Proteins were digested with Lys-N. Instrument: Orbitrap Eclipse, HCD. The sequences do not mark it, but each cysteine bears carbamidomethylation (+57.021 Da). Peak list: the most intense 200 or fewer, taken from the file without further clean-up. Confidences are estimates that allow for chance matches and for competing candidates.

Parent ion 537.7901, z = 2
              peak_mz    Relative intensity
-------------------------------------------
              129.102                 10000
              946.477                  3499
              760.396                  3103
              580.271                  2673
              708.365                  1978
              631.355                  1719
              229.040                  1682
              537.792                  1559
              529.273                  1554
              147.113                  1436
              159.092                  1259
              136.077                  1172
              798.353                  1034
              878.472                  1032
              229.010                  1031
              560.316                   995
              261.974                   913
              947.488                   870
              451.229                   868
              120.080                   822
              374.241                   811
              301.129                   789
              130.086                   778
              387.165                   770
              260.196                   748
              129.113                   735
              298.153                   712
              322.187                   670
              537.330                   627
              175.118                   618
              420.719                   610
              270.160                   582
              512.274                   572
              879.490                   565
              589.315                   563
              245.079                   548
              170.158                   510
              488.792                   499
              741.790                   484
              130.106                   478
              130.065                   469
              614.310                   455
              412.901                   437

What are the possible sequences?
  KWEAWNLK [0.99]

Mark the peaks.
147.113 is y1 +K; 260.196 is y2 +L; 374.241 is y3 +N; 560.316 is y4 +W; 631.355 is y5 +A; 760.396 is y6 +E; 946.477 is y7 +W; 129.102 is y1-H2O; 130.086 is y1-NH3; 298.153 is b2-NH3; 798.353 is b6-NH3; 529.273 is precursor-NH3++; 537.792 is precursor++; 387.165 is int WEA; 159.092 is imm W; 947.488 is y7 M+1

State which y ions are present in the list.
y1, y2, y3, y4, y5, y6 and y7.

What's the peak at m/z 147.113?
What appears at m/z 147.113 is y1, namely the last residue (K), charge 1+.